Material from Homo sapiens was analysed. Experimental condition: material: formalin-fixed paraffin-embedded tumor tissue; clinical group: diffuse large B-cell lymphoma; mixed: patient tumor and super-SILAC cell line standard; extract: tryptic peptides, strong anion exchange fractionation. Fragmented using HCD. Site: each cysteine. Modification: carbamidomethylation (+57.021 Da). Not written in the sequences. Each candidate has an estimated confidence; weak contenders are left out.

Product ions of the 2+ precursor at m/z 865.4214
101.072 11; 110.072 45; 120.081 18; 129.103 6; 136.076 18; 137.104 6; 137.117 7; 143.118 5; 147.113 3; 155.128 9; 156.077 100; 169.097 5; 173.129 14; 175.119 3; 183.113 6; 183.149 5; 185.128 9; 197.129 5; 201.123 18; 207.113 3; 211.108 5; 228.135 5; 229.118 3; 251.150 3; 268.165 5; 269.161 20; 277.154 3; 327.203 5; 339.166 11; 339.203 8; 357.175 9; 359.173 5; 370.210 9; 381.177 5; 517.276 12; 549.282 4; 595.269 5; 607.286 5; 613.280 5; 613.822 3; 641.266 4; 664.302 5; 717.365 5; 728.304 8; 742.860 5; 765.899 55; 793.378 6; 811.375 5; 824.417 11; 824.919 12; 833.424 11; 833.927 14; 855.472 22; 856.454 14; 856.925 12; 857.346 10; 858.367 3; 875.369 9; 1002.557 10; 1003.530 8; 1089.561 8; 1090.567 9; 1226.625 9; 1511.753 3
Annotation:
* 101.07 = imm. Q
* 110.07 = imm. H
* 120.08 = imm. F
* 156.08 = y1
* 201.12 = a2
* 211.11 = b2-H2O
* 228.14 = int VQ
* 229.12 = b2
* 251.15 = y2-H2O
* 269.16 = y2
* 339.17 = b3-H2O
* 339.20 = int PLQ
* 357.18 = b3
* 370.21 = y3
* 517.28 = y4
* 607.29 = b10++
* 613.28 = a5
* 613.82 = y10++
* 641.27 = b5
* 664.30 = b6-CH4SO
* 728.30 = b6
* 742.86 = y12-NH3++
* 811.38 = b7-CH4SO
* 833.42 = p-CH4SO++
* 833.93 = p-CH4SO++ isotope
* 855.47 = y7
* 875.37 = b7
* 1089.56 = y9
* 1090.57 = y9 isotope
* 1226.63 = y10
Best candidate: EVQM(+15.99)HSFPLQFTLH, probability 0.99
Modifications: oxidation on M4
Chemical formula: C79H116N20O22S
Explained intensity: 59%
Bond coverage: 10 of 13